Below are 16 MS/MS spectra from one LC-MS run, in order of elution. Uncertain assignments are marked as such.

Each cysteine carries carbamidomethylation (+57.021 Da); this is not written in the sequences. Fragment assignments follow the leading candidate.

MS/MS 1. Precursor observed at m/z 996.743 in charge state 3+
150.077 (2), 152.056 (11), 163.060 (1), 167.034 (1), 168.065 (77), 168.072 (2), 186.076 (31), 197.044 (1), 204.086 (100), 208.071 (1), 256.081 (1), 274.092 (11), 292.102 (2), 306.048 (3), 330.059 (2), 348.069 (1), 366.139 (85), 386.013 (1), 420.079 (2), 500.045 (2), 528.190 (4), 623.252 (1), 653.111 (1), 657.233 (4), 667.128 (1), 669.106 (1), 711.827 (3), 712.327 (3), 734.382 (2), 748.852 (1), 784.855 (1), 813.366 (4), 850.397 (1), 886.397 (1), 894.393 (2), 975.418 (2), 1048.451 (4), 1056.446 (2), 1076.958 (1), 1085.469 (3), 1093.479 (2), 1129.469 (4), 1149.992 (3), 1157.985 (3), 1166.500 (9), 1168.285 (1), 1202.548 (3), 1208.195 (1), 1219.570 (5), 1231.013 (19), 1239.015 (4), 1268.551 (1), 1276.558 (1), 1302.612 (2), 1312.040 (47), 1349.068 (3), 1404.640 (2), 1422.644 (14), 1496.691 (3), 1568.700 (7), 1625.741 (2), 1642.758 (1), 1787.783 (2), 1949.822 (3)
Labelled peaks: 168.07 (HexNAc-2H2O oxonium), 186.08 (HexNAc-H2O oxonium), 204.09 (HexNAc oxonium), 366.14 (HexHexNAc oxonium), 528.19 (Hex2HexNAc oxonium), 623.25 (b(5)), 711.83 (Y1²⁺), 712.33 (Y1²⁺ 13C), 734.38 (y(6)), 784.86 (Y1+Fuc²⁺), 813.37 (Y2²⁺), 886.40 (Y2+Fuc²⁺), 894.39 (Y3²⁺), 975.42 (Y4²⁺), 1056.45 (b(9)-NH3), 1219.57 (Y0), 1422.64 (Y1), 1568.70 (Y1+Fuc), 1625.74 (Y2), 1787.78 (Y3), 1949.82 (Y4)
Candidates, best first: {"ENQNHSYSLK, glycosylated (about 1769 Da of glycan, composition uncertain)": 0.90}

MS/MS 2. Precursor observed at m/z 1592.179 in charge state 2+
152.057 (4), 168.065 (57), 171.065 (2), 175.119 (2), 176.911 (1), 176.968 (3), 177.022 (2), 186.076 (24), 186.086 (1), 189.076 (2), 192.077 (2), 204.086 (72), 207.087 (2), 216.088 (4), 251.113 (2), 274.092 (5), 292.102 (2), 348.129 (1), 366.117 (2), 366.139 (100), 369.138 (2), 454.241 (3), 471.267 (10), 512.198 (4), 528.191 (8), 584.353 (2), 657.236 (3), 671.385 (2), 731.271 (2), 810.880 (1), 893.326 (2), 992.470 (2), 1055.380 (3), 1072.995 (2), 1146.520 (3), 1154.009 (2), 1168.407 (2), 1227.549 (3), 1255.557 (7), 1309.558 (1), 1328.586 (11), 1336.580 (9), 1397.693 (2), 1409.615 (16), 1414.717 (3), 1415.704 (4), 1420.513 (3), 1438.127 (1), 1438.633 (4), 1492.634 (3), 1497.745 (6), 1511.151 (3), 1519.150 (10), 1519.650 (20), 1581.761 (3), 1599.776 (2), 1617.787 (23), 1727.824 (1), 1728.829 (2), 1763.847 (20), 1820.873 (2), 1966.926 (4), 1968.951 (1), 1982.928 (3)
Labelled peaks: 168.07 (HexNAc-2H2O oxonium), 175.12 (y(1)), 186.08 (HexNAc-H2O oxonium), 204.09 (HexNAc oxonium), 366.14 (HexHexNAc oxonium), 454.24 (y(4)-NH3), 471.27 (y(4)), 512.20 (HexHexNAcFuc oxonium), 528.19 (Hex2HexNAc oxonium), 584.35 (y(5)), 671.39 (y(6)), 1073.00 (Y4²⁺), 1154.01 (Y5²⁺), 1414.72 (Y0), 1617.79 (Y1), 1763.85 (Y1+Fuc), 1820.87 (Y2), 1966.93 (Y2+Fuc), 1982.93 (Y3)
Candidates, best first: {"VTPACNTSLPAQR carrying about 1769 Da of N-glycan of unsettled composition": 0.90}

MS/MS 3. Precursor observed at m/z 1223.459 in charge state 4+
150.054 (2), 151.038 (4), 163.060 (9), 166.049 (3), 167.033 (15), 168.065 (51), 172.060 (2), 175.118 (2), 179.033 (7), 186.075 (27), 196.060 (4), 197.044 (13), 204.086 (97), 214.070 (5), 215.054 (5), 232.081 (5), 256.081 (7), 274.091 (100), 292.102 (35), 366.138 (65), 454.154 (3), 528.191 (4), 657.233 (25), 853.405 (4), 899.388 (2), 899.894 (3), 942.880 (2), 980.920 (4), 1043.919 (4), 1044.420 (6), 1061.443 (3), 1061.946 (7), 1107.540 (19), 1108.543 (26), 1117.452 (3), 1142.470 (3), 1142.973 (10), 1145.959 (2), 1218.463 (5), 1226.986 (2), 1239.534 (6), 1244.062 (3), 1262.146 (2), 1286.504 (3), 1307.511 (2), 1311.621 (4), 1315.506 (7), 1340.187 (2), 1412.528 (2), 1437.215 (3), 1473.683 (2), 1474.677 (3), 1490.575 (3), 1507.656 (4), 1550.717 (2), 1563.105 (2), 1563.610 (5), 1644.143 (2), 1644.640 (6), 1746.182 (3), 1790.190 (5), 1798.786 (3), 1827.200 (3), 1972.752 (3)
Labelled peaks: 168.07 (HexNAc-2H2O oxonium), 175.12 (y(1)), 186.08 (HexNAc-H2O oxonium), 204.09 (HexNAc oxonium), 274.09 (NeuAc-H2O oxonium), 292.10 (NeuAc oxonium), 366.14 (HexHexNAc oxonium), 528.19 (Hex2HexNAc oxonium), 657.23 (HexHexNAcNeuAc oxonium), 853.41 (y(7)), 1043.92 (Y1²⁺), 1044.42 (Y1²⁺ 13C), 1142.47 (y(9)), 1239.53 (y(10)), 1307.51 (Y4²⁺)
Candidates, best first: {"GPNCSEPECPGNCHLR with an N-glycan of about 3007 Da, composition not settled": 0.90}

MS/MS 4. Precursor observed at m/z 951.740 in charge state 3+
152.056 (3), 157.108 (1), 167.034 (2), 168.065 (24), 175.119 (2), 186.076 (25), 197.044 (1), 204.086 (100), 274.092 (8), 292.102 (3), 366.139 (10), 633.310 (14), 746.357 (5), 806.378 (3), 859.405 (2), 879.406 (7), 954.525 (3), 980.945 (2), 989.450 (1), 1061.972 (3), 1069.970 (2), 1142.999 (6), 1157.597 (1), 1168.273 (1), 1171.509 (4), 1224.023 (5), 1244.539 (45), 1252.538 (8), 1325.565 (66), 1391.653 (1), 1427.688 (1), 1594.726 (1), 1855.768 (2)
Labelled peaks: nothing assigned
Candidates, best first: no confident match

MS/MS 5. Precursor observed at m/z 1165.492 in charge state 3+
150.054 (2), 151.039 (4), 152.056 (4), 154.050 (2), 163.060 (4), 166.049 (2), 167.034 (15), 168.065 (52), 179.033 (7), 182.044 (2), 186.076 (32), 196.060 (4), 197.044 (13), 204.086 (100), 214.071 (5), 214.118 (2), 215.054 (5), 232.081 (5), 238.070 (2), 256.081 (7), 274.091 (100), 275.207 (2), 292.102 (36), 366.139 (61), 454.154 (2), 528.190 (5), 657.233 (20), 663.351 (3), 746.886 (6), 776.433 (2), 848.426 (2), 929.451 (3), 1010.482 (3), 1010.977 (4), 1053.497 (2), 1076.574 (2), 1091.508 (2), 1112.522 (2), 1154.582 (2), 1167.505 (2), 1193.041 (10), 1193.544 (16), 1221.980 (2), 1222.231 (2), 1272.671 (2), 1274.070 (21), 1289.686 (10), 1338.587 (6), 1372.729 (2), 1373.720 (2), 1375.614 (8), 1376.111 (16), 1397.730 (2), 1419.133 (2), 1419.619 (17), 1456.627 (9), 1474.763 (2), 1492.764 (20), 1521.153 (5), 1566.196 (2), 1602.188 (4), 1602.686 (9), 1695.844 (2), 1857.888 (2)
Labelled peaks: 168.07 (HexNAc-2H2O oxonium), 186.08 (HexNAc-H2O oxonium), 204.09 (HexNAc oxonium), 214.12 (b(2)), 274.09 (NeuAc-H2O oxonium), 275.21 (y(2)), 292.10 (NeuAc oxonium), 366.14 (HexHexNAc oxonium), 528.19 (Hex2HexNAc oxonium), 657.23 (HexHexNAcNeuAc oxonium), 663.35 (y(5)), 746.89 (Y1²⁺), 776.43 (y(6)), 848.43 (Y2²⁺), 929.45 (Y3²⁺), 1010.48 (Y4²⁺), 1010.98 (Y4²⁺ 13C), 1076.57 (y(9)), 1091.51 (Y5²⁺), 1289.69 (Y0), 1492.76 (Y1), 1695.84 (Y2), 1857.89 (Y3)
Candidates, best first: {"NVTAQICIDKK, glycosylated (about 2205 Da of glycan, composition uncertain)": 0.90}

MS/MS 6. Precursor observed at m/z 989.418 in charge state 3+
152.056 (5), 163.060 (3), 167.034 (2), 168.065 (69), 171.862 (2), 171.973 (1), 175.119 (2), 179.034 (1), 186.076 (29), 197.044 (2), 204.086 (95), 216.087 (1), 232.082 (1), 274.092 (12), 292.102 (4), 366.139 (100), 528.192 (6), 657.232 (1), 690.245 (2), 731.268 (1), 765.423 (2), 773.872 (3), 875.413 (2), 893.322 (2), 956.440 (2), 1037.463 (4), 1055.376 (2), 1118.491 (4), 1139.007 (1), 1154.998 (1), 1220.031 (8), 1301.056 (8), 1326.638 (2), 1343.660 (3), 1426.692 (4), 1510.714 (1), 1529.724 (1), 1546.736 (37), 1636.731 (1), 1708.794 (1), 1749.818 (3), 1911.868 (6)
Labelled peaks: 168.07 (HexNAc-2H2O oxonium), 175.12 (y(1)), 186.08 (HexNAc-H2O oxonium), 204.09 (HexNAc oxonium), 366.14 (HexHexNAc oxonium), 528.19 (Hex2HexNAc oxonium), 765.42 (y(6)), 773.87 (Y1²⁺), 875.41 (Y2²⁺), 956.44 (Y3²⁺), 1037.46 (Y4²⁺), 1118.49 (Y5²⁺), 1343.66 (Y0), 1546.74 (Y1), 1749.82 (Y2), 1911.87 (Y3)
Candidates, best first: {"FNSTEYQVVTR plus an N-glycan near 1623 Da; its composition is open": 0.90}

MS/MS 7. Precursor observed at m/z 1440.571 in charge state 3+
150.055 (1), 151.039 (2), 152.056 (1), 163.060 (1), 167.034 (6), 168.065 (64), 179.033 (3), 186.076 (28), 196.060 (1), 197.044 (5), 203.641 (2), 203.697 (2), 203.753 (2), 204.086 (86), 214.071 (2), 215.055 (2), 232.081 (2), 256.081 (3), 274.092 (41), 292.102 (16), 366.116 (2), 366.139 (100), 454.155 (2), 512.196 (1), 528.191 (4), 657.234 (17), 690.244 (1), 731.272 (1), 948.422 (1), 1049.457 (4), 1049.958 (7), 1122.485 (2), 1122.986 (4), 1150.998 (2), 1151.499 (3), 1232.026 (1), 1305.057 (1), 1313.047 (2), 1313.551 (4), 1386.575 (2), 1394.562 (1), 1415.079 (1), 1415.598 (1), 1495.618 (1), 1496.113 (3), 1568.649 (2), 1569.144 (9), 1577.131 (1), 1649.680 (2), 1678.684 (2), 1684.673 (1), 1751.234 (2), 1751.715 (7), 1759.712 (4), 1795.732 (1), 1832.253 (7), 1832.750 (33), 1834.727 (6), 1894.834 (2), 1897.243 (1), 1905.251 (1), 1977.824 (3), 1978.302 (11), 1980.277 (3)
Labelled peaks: nothing assigned
Candidates, best first: no peptide assigned

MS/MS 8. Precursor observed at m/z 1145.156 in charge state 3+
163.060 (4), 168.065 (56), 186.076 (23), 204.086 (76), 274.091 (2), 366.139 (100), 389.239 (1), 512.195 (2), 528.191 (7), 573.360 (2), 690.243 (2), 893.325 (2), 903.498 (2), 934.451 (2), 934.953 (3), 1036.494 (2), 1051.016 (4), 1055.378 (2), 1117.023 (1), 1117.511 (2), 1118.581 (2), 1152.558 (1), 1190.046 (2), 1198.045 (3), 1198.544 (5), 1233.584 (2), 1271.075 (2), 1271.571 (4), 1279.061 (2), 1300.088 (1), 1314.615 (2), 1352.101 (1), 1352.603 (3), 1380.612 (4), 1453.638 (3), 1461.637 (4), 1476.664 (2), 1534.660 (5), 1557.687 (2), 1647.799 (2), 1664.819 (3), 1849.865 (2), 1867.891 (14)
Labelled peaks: 168.07 (HexNAc-2H2O oxonium), 186.08 (HexNAc-H2O oxonium), 204.09 (HexNAc oxonium), 366.14 (HexHexNAc oxonium), 389.24 (y(3)), 512.20 (HexHexNAcFuc oxonium), 528.19 (Hex2HexNAc oxonium), 573.36 (y(5)), 903.50 (y(8)), 934.45 (Y1²⁺), 934.95 (Y1²⁺ 13C), 1117.02 (Y3²⁺), 1118.58 (y(10)), 1198.05 (Y4²⁺), 1198.54 (Y4²⁺ 13C), 1279.06 (Y5²⁺), 1664.82 (Y0), 1867.89 (Y1)
Candidates, best first: {"ETN[Glycan:HexNAc4Hex5Fuc1]TTSQMQAALLEK": 0.90}

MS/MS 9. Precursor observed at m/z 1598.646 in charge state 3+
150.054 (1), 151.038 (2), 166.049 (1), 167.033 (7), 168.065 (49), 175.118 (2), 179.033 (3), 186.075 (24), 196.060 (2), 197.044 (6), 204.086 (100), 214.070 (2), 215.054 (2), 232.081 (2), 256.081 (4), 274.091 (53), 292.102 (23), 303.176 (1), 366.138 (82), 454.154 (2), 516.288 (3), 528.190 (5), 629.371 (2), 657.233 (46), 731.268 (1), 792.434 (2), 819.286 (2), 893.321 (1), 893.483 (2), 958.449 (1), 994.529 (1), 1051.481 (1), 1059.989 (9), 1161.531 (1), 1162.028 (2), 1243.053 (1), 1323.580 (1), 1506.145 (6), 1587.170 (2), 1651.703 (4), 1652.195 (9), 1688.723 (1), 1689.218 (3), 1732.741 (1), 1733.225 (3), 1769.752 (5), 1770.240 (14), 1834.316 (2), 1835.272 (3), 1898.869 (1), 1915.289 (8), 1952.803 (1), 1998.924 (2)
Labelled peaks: 168.07 (HexNAc-2H2O oxonium), 175.12 (y(1)), 186.08 (HexNAc-H2O oxonium), 204.09 (HexNAc oxonium), 274.09 (NeuAc-H2O oxonium), 292.10 (NeuAc oxonium), 303.18 (y(2)), 366.14 (HexHexNAc oxonium), 516.29 (y(4)), 528.19 (Hex2HexNAc oxonium), 629.37 (y(5)), 657.23 (HexHexNAcNeuAc oxonium), 792.43 (y(6)), 893.48 (y(7)), 958.45 (Y0²⁺), 994.53 (y(8)), 1059.99 (Y1²⁺), 1161.53 (Y2²⁺), 1162.03 (Y2²⁺ 13C), 1323.58 (Y4²⁺)
Candidates, best first: {"QDQCIYNTTYLNVQR, glycosylated (about 2878 Da of glycan, composition uncertain)": 0.90}

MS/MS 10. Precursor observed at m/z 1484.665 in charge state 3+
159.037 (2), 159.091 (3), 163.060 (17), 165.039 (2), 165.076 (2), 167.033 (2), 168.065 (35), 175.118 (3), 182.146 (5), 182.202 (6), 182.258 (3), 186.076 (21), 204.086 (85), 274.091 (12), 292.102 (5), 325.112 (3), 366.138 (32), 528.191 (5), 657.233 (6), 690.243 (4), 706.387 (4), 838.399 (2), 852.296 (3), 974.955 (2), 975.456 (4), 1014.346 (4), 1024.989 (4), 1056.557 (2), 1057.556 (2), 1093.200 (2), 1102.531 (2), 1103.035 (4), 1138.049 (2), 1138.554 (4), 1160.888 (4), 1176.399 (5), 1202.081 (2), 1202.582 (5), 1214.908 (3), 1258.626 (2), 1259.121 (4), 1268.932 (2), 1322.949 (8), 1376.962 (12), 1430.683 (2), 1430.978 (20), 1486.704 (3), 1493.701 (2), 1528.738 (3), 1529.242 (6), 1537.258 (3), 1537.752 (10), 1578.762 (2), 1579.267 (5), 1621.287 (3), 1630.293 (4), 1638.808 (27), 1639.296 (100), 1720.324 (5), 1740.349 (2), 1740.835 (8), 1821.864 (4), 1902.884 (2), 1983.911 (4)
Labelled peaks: 159.09 (immonium W), 168.07 (HexNAc-2H2O oxonium), 175.12 (y(1)), 186.08 (HexNAc-H2O oxonium), 204.09 (HexNAc oxonium), 366.14 (HexHexNAc oxonium), 528.19 (Hex2HexNAc oxonium), 706.39 (y(6)), 838.40 (y(15)²⁺), 974.96 (y(17)²⁺), 975.46 (y(17)²⁺ 13C), 1056.56 (y(9)-NH3), 1057.56 (y(9)-NH3 13C), 1102.53 (y(20)²⁺), 1103.04 (y(20)²⁺ 13C), 1138.05 (y(21)²⁺), 1138.55 (y(21)²⁺ 13C), 1202.08 (y(22)²⁺), 1202.58 (y(22)²⁺ 13C), 1258.63 (y(23)²⁺), 1259.12 (y(23)²⁺ 13C), 1430.68 (y(26)²⁺), 1537.26 (Y0²⁺), 1537.75 (Y0²⁺ 13C), 1638.81 (Y1²⁺), 1639.30 (Y1²⁺ 13C), 1740.35 (Y2²⁺), 1983.91 (b(19)-NH3)
Candidates, best first: {"VNGTWLQAGVVSWGEGCAQPNRPGIYTR plus an N-glycan near 1378 Da; its composition is open": 0.90}

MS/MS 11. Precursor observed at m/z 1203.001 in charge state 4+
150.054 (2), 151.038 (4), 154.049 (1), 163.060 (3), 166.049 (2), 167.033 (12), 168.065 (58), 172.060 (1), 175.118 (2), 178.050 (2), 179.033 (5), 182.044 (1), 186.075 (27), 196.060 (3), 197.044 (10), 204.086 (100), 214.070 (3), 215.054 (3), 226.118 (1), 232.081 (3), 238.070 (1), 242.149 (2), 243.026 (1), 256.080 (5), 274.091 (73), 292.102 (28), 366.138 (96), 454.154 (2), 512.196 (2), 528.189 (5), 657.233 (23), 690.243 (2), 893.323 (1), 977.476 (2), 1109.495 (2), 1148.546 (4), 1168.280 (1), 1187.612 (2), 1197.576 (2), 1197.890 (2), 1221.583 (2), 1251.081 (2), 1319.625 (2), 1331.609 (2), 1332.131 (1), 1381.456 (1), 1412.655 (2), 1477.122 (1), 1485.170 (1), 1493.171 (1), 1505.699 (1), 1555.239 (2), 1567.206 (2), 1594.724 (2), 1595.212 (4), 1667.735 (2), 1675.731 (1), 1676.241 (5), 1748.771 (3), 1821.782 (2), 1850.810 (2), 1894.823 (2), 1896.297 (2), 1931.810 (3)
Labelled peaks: 168.07 (HexNAc-2H2O oxonium), 175.12 (y(1)), 186.08 (HexNAc-H2O oxonium), 204.09 (HexNAc oxonium), 226.12 (int(PQ)), 242.15 (b(2)), 274.09 (NeuAc-H2O oxonium), 292.10 (NeuAc oxonium), 366.14 (HexHexNAc oxonium), 512.20 (HexHexNAcFuc oxonium), 528.19 (Hex2HexNAc oxonium), 657.23 (HexHexNAcNeuAc oxonium), 977.48 (b(9)), 1148.55 (Y1²⁺), 1187.61 (b(11)), 1221.58 (Y1+Fuc²⁺), 1493.17 (Y5²⁺)
Candidates, best first: {"IQMLSFAGEPLPQN[Glycan:HexNAc5Hex6Fuc1NeuAc2]SSM[Oxidation]AR": 0.90}

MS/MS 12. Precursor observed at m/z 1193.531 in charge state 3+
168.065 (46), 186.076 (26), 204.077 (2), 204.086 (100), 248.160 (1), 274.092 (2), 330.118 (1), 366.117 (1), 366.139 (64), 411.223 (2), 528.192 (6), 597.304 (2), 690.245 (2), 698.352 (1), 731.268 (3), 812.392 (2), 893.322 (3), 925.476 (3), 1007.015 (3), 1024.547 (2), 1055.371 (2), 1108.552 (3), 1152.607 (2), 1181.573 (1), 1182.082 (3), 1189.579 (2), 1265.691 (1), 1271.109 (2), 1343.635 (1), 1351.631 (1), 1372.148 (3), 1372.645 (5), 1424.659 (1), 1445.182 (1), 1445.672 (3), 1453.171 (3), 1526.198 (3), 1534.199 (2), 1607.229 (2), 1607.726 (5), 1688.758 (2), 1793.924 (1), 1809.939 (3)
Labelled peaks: 168.07 (HexNAc-2H2O oxonium), 186.08 (HexNAc-H2O oxonium), 204.09 (HexNAc oxonium), 248.16 (y(2)), 366.14 (HexHexNAc oxonium), 411.22 (y(3)), 528.19 (Hex2HexNAc oxonium), 597.30 (y(4)), 698.35 (y(5)), 812.39 (y(6)), 925.48 (y(7)), 1007.02 (Y1²⁺), 1024.55 (y(8)), 1108.55 (Y2²⁺), 1152.61 (y(9)), 1181.57 (Y2+Fuc²⁺), 1182.08 (Y2+Fuc²⁺ 13C), 1189.58 (Y3²⁺), 1265.69 (y(10)), 1351.63 (Y5²⁺), 1809.94 (Y0)
Candidates, best first: {"LNDTTLQVLNTWYTK plus an N-glycan near 1769 Da; its composition is open": 0.90}

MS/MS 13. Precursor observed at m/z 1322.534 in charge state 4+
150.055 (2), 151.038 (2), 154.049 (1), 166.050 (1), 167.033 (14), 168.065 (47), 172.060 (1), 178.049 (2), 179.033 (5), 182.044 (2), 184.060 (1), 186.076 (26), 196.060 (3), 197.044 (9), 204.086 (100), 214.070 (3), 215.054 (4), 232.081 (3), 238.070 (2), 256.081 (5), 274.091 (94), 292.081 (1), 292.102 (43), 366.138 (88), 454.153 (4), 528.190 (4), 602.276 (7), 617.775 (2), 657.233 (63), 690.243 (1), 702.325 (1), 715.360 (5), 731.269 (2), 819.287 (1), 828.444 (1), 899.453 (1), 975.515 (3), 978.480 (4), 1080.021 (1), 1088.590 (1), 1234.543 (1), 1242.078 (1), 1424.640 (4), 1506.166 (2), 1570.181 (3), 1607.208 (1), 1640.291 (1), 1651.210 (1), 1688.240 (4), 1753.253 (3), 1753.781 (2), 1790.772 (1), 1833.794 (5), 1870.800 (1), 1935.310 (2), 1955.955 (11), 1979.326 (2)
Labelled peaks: 168.07 (HexNAc-2H2O oxonium), 186.08 (HexNAc-H2O oxonium), 204.09 (HexNAc oxonium), 274.09 (NeuAc-H2O oxonium), 292.10 (NeuAc oxonium), 366.14 (HexHexNAc oxonium), 528.19 (Hex2HexNAc oxonium), 602.28 (y(5)), 657.23 (HexHexNAcNeuAc oxonium), 715.36 (y(6)), 828.44 (y(7)), 975.52 (y(8)), 978.48 (Y1²⁺), 1080.02 (Y2²⁺), 1088.59 (y(9)), 1242.08 (Y4²⁺), 1955.96 (Y1)
Candidates, best first: {"YTGNASALFILPDQDK carrying about 3534 Da of N-glycan of unsettled composition": 0.90}

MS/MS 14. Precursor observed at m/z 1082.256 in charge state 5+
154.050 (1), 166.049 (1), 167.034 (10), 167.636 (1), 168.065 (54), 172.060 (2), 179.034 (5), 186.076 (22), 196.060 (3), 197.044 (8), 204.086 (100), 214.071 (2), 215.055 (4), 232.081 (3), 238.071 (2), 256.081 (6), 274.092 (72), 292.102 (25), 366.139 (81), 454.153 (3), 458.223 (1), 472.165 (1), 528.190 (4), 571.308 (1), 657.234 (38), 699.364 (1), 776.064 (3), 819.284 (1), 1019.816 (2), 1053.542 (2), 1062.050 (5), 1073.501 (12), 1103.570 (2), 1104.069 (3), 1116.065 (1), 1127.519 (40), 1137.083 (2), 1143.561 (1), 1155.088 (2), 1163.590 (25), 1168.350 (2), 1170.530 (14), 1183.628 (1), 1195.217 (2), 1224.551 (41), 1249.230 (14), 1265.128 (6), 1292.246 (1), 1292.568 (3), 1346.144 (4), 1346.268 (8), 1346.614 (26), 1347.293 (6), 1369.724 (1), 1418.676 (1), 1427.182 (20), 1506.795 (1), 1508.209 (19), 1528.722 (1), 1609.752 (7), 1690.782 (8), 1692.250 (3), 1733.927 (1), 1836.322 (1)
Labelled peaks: 168.07 (HexNAc-2H2O oxonium), 186.08 (HexNAc-H2O oxonium), 204.09 (HexNAc oxonium), 274.09 (NeuAc-H2O oxonium), 292.10 (NeuAc oxonium), 366.14 (HexHexNAc oxonium), 458.22 (b(4)), 528.19 (Hex2HexNAc oxonium), 571.31 (b(5)), 657.23 (HexHexNAcNeuAc oxonium), 699.36 (b(6)), 776.06 (Y1³⁺), 1062.05 (Y0²⁺), 1143.56 (b(10)), 1163.59 (Y1²⁺), 1265.13 (Y2²⁺), 1346.14 (Y3²⁺), 1369.72 (b(12)), 1427.18 (Y4²⁺), 1506.80 (b(13)), 1508.21 (Y5²⁺), 1733.93 (b(15))
Candidates, best first: {"VDKDLQSLEDILHQVENK carrying about 3284 Da of N-glycan of unsettled composition": 0.90}

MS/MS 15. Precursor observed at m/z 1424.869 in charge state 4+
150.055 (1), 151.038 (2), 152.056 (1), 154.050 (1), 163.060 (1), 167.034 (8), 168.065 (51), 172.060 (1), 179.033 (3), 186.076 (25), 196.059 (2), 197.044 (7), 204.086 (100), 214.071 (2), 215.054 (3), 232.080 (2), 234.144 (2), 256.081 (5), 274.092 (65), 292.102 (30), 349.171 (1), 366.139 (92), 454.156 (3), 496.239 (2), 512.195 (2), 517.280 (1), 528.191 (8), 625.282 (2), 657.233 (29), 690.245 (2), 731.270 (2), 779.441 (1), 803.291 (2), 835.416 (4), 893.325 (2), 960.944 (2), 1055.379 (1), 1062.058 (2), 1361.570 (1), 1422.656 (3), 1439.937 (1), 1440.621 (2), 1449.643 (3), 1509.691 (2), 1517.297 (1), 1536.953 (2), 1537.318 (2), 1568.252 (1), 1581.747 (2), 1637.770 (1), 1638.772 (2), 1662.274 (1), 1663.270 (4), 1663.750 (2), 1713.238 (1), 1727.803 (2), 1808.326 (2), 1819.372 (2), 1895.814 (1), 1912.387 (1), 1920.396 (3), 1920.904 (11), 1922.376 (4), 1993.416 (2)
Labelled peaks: 168.07 (HexNAc-2H2O oxonium), 186.08 (HexNAc-H2O oxonium), 204.09 (HexNAc oxonium), 234.14 (y(2)), 274.09 (NeuAc-H2O oxonium), 292.10 (NeuAc oxonium), 349.17 (y(3)), 366.14 (HexHexNAc oxonium), 496.24 (y(4)), 512.20 (HexHexNAcFuc oxonium), 528.19 (Hex2HexNAc oxonium), 625.28 (y(5)), 657.23 (HexHexNAcNeuAc oxonium), 835.42 (y(7)), 960.94 (y(17)²⁺), 1422.66 (y(12)), 1509.69 (y(13)), 1568.25 (y(29)²⁺), 1637.77 (y(15)), 1638.77 (y(15) 13C), 1920.40 (Y1²⁺), 1920.90 (y(17)), 1993.42 (Y1+Fuc²⁺)
Candidates, best first: {"AN[Glycan:HexNAc4Hex5Fuc1NeuAc1]TSQPGVLQGGAVYLCPWGASPTQCTPIEFDSK": 0.90}

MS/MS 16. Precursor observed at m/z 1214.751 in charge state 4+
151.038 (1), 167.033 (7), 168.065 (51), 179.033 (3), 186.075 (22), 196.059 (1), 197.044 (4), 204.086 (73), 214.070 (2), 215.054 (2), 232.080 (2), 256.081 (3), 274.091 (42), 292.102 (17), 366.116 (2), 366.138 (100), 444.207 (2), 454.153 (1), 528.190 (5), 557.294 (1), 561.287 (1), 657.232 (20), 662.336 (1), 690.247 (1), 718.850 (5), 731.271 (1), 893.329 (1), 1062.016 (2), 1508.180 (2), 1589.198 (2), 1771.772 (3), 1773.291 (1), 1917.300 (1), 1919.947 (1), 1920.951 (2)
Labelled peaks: nothing assigned
Candidates, best first: not identified

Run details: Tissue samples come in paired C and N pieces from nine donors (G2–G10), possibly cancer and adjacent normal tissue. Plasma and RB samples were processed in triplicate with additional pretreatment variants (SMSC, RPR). Cleavage enzyme: trypsin. These are HCD spectra.